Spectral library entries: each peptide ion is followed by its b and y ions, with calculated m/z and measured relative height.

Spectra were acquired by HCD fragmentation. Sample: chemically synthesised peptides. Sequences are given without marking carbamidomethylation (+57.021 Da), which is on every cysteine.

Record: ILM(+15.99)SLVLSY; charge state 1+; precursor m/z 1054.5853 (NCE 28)
182.081=1 = y1
227.175=4 = b2
269.113=3 = y2
374.211=24 = b3
382.197=3 = y3
461.243=45 = b4
481.266=1 = y4
574.327=65 = b5
594.350=1 = y5
673.395=100 = b6
786.479=24 = b7
873.511=6 = b8

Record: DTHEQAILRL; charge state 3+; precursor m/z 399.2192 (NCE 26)
132.102=42 = y1
201.147=3 = y3++
257.689=4 = y4++
288.203=19 = y2
306.125=4 = b5++
354.141=4 = b3
401.287=100 = y3
483.183=9 = b4
490.288=3 = y8++
514.371=46 = y4
540.812=3 = y9++
585.408=15 = y5
611.242=23 = b5
682.279=32 = b6

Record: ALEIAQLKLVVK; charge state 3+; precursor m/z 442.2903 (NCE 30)
147.113=45 = y1
173.128=7 = y3++
185.128=52 = b2
246.181=22 = y2
314.171=7 = b3
414.289=5 = y7++
449.808=74 = y8++
458.334=12 = y4
506.350=49 = y9++
570.871=100 = y10++
586.429=20 = y5
627.413=15 = y11++
699.513=25 = y6
827.571=15 = y7
898.608=45 = y8

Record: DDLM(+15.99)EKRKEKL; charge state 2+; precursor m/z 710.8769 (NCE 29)
260.197=23 = y2
344.145=9 = b3
389.239=8 = y3
491.181=7 = b4
517.334=7 = y4
539.308=12 = y8++
581.282=9 = b9++
595.850=90 = y9++
645.330=100 = b10++
653.363=41 = y10++
673.436=9 = y5
801.531=11 = y6
904.419=6 = b7
1161.557=8 = b9